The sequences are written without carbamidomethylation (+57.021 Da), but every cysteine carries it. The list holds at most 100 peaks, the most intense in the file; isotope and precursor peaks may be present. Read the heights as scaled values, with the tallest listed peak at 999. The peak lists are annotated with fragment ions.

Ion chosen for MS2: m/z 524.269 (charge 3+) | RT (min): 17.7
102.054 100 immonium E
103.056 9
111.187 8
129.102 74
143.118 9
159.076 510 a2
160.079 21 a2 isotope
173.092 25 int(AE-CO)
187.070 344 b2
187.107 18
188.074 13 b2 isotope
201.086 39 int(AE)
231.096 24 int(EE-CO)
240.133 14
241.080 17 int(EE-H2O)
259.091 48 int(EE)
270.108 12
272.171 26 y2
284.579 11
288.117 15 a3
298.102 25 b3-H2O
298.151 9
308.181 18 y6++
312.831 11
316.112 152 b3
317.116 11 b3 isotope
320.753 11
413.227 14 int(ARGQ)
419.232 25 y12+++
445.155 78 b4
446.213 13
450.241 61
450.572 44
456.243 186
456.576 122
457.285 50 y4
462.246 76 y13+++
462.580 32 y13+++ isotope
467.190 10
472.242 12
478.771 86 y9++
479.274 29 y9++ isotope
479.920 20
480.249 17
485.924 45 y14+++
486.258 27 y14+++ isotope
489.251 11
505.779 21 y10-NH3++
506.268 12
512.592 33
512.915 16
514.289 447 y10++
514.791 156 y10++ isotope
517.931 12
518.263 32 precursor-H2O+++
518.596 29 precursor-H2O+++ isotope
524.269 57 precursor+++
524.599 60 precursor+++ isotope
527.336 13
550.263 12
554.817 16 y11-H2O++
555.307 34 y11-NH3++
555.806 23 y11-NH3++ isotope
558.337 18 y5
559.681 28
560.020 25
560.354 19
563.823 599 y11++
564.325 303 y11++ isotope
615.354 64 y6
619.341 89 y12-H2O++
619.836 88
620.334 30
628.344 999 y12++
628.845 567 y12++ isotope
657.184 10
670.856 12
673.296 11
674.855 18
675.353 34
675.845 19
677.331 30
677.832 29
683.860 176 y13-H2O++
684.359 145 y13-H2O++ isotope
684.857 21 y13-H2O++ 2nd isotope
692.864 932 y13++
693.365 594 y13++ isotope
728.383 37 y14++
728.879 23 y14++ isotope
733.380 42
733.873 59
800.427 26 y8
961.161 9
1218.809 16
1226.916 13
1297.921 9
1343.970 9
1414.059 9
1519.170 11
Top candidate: DAEEVARGQGTGKPR, probability 0.99
Modifications: none
Calculated monoisotopic mass: 1569.7859 Da
Bond coverage: 11 of 14
Protein match: NADPH:adrenodoxin oxidoreductase, mitochondrial (FDXR, P22570)
Position in protein: 462-476
Measured neutral mass: 1569.785 Da

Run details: The sample comes from Homo sapiens. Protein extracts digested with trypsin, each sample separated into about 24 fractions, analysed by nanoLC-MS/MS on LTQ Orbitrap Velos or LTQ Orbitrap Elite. How were the ions fragmented? By HCD.